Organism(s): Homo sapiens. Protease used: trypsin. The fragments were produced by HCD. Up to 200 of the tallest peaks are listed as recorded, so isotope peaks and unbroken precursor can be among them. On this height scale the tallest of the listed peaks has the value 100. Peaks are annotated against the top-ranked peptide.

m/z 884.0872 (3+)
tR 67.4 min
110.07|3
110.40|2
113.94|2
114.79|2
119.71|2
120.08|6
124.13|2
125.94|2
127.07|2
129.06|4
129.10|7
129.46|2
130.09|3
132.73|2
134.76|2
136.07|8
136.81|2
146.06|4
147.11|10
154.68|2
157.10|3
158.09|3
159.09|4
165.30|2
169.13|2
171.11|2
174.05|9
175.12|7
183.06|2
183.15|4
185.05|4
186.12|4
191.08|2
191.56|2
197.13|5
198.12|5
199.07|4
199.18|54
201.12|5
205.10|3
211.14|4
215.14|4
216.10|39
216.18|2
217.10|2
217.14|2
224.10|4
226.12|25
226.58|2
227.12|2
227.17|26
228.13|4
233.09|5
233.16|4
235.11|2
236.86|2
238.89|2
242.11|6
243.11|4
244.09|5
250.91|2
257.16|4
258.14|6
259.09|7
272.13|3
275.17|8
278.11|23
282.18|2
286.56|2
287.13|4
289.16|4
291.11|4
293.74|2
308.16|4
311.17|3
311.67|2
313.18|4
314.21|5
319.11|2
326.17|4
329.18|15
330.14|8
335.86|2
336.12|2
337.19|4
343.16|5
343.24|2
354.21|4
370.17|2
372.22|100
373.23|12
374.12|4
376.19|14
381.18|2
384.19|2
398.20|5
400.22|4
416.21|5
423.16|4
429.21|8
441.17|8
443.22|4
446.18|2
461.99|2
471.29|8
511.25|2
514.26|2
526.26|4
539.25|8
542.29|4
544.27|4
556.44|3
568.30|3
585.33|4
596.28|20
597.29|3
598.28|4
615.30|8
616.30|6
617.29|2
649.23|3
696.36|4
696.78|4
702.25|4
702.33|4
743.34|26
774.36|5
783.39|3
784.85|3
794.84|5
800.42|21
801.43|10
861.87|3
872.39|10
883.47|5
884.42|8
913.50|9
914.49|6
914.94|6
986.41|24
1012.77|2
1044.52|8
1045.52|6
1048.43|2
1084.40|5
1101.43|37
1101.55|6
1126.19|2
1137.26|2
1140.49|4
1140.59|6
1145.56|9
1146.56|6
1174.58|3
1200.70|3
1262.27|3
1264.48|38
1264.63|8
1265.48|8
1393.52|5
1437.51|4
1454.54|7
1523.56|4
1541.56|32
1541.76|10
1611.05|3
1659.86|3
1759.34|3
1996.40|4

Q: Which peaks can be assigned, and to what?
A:
147.11,y1
275.17,y2
372.22,y3
471.29,y4
585.33,y5
800.42,y7
913.50,y8
216.10,b2
329.18,b3
416.21,b4
544.27,b5
615.30,b6
702.33,b7
129.10,y1-H2O
130.09,y1-NH3
257.16,y2-H2O
258.14,y2-NH3
354.21,y3-H2O
568.30,y5-NH3
696.36,y6-NH3
783.39,y7-NH3
514.26,y9-NH3++
199.07,b2-NH3
311.17,b3-H2O
398.20,b4-H2O
526.26,b5-H2O
597.29,b6-H2O
598.28,b6-NH3
287.13,internal-SQA
330.14,internal-SQN
374.12,internal-DEE
400.22,internal-LSQA
429.21,internal-SQNV
443.22,internal-NLSQ
217.10,b2 13C
373.23,y3 13C
616.30,b6 13C
801.43,y7 13C

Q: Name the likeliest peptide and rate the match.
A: TNLSQASTSDEEEITMLSQNVPQK (confident)

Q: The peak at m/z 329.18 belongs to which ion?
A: m/z 329.18: b3, the first 3 residues (TNL), charge 1+.

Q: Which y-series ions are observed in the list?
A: y1, y2, y3, y4, y5, y7 and y8.